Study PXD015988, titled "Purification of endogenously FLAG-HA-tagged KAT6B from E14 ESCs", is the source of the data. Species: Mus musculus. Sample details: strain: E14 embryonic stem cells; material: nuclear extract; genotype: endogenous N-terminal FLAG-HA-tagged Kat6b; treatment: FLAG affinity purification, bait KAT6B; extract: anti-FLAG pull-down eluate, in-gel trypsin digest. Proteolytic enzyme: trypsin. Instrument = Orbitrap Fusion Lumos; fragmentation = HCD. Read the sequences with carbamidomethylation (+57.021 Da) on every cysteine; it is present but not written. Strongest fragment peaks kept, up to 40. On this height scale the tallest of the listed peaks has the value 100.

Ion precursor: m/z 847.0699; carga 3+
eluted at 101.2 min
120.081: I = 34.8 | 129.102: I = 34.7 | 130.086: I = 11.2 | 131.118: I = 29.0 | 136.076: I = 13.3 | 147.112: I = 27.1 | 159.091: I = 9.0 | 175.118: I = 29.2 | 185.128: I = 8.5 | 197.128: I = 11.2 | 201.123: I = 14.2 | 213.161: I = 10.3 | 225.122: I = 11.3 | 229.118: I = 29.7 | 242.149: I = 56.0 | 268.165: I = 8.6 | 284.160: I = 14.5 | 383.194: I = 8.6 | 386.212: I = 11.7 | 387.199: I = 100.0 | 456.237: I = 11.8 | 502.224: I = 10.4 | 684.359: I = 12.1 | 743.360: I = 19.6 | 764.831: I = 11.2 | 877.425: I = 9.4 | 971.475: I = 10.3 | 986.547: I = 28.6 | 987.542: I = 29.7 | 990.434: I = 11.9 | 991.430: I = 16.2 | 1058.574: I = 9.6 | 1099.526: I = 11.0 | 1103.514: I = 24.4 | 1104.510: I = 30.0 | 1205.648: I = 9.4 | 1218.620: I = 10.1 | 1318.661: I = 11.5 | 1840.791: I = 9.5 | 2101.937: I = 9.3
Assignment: LQCSLDAHEICLQDIQLDPDR
Confidence: 90%
PTMs: only the fixed ones | Molecular formula: C105H171N31O38S2 | Intensity explained: 32% | From protein: GA-binding protein alpha chain (Gabpa, Q00422) | Residues: 59-79 | Protein's organism: Mus musculus | Measured neutral mass: 2538.188 Da | Residues whose order the peaks leave open: L1-Q2, C3-L12, D14-I15, Q16-L17, P19-D20
Ions assigned:
387.199: y3
242.149: b2
175.118: y1
743.360: y6
225.122: b2-NH3
1099.526: y9
502.224: y4
971.475: y8